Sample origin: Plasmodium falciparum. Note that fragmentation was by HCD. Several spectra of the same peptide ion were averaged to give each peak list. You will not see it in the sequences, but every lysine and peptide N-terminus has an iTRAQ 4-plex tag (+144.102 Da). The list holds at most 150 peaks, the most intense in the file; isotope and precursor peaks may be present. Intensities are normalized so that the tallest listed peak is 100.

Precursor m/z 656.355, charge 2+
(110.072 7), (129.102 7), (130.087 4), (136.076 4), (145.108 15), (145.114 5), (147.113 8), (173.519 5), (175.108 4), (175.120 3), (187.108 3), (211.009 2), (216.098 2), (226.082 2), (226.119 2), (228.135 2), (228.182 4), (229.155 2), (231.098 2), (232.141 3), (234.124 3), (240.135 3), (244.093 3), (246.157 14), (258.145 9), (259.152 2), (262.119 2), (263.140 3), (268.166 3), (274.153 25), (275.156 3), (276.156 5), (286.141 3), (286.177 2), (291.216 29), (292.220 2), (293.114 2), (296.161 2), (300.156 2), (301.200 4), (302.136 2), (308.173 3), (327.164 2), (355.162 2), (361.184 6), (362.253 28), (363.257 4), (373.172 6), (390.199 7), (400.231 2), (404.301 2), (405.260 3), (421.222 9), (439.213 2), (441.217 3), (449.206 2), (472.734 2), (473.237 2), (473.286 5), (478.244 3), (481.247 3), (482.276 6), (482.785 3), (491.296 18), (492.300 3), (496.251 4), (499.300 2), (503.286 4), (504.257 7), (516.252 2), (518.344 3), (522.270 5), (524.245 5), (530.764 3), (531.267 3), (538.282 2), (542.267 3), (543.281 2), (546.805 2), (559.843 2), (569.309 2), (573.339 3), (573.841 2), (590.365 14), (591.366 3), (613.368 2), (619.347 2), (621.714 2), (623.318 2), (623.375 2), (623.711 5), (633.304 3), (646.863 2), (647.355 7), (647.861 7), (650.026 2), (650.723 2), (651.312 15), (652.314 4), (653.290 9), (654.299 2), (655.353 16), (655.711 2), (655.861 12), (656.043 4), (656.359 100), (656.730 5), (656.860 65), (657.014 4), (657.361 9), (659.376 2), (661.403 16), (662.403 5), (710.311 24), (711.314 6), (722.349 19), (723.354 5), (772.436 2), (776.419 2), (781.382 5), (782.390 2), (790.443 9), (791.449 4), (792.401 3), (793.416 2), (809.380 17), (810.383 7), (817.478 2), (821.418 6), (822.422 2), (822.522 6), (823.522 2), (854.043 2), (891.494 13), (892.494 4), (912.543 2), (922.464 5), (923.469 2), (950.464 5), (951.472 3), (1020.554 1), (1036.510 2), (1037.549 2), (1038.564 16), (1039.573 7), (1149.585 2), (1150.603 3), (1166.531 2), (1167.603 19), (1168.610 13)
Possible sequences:
1) EFTEAVEAK, secure
Modified residues: only the fixed ones | Calculated monoisotopic mass: 1310.6962 Da | Explained intensity: 57% | Cleavages seen: 8 of 8 | Order not shown by the fragments: none
Fragment ions:
145.108  intact tag
231.098  TE internal
246.157  a_1
274.153  b_1
275.156  b_1 isotope
291.216  y_1
292.220  y_1 isotope
300.156  EAV internal
302.136  TEA internal
362.253  y_2
363.257  y_2 isotope
421.222  b_2
449.206  FTEA internal
473.286  y_3-H2O
491.296  y_3
492.300  y_3 isotope
504.257  b_3-H2O
522.270  b_3
573.339  y_4-NH3
590.365  y_4
591.366  y_4 isotope
623.318  a_4
633.304  b_4-H2O
647.355  precursor-H2O 2+
647.861  precursor-H2O 2+ isotope
651.312  b_4
652.314  b_4 isotope
656.359  precursor 2+
656.860  precursor 2+ isotope
657.361  precursor 2+ 2nd isotope
661.403  y_5
662.403  y_5 isotope
722.349  b_5
723.354  b_5 isotope
772.436  y_6-H2O
790.443  y_6
791.449  y_6 isotope
793.416  a_6
821.418  b_6
822.422  b_6 isotope
891.494  y_7
892.494  y_7 isotope
922.464  a_7
923.469  a_7 isotope
950.464  b_7
951.472  b_7 isotope
1020.554  y_8-H2O
1038.564  y_8
1039.573  y_8 isotope